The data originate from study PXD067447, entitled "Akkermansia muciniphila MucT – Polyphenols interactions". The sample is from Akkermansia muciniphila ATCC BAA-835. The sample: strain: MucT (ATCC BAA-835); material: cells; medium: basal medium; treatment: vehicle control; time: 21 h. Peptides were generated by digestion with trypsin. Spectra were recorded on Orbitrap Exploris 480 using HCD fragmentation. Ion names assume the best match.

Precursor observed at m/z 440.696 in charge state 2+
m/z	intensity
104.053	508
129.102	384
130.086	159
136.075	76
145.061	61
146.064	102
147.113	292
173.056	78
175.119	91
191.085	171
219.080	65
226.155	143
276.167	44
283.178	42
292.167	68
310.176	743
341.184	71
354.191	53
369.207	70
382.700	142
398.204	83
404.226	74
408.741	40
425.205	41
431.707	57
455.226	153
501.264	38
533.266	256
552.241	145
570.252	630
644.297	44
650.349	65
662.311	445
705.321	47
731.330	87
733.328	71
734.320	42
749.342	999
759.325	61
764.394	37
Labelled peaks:
104.053 → imm. M
175.119 → y1
191.085 → a2
219.080 → b2
276.167 → y2
404.226 → y3
533.266 → y4
644.297 → y5-H2O
662.311 → y5
731.330 → y6-H2O
749.342 → y6
Sequences that fit:
* MSEEQTR | 99%
Modifications: none; Formula: C33H57N11O15S; Monoisotopic mass: 879.3756 Da; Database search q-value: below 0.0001; Species: Akkermansia muciniphila; Residues whose order the peaks leave open: none